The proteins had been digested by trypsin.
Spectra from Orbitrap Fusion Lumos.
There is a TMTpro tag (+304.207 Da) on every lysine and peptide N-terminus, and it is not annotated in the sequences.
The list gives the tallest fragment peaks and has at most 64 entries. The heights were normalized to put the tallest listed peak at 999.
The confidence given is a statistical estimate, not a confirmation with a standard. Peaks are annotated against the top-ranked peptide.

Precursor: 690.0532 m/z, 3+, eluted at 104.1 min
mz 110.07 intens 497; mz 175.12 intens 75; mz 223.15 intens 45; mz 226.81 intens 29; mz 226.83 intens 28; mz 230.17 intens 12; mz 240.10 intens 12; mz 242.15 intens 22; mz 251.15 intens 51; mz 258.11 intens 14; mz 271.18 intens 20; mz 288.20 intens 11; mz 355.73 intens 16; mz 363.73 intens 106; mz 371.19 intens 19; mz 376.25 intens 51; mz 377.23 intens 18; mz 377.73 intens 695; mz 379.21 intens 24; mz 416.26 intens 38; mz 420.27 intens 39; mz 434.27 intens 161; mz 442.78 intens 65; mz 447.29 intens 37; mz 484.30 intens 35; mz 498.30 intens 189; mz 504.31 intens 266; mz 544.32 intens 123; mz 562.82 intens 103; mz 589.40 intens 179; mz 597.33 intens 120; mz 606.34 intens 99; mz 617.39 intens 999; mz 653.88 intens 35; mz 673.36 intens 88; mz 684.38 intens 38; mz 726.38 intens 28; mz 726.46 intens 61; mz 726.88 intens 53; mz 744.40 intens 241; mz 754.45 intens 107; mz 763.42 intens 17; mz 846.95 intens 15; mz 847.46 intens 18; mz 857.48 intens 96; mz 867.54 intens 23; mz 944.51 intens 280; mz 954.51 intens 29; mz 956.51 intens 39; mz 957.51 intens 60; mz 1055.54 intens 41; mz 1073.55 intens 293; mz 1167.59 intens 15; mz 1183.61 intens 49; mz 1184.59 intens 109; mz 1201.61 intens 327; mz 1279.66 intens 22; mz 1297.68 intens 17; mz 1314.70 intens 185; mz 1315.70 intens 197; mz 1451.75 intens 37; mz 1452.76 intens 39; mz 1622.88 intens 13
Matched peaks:
  175.12 y1
  288.20 y2
  416.26 y4
  544.32 y5
  673.36 y6
  744.40 y7
  857.48 y8
  944.51 y9
  1073.55 y10
  1201.61 y11
  1314.70 y12
  1451.75 y13
  726.38 y13++
  846.95 y16++
  376.25 b1
  447.29 b2
  504.31 b3
  617.39 b4
  754.45 b5
  377.73 b5++
  867.54 b6
  434.27 b6++
  498.30 b7++
  562.82 b8++
  606.34 b9++
  271.18 y2-NH3
  1055.54 y10-H2O
  1183.61 y11-H2O
  1184.59 y11-NH3
  597.33 b9-H2O++
  653.88 b10-H2O++
  589.40 a4
  726.46 a5
  684.38 precursor-NH3+++
  223.15 int. LH-CO
  240.10 int. QE-H2O
  242.15 int. LQ
  251.15 int. LH
  258.11 int. QE
  371.19 int. LQE
  379.21 int. HLQ
  110.07 immonium H
  847.46 y16++ isotope
  1315.70 y12 isotope
  1452.76 y13 isotope
Putative peptide: AAGLHLQESIAEQGALR
ID confidence: confident
Calculated mass: 2067.1397 Da; Precursor error: -1.0 ppm; Share of listed intensity explained: 91%; Cleavages seen: 15 of 16; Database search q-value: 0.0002; Order not fixed by the main ion series: G14-A15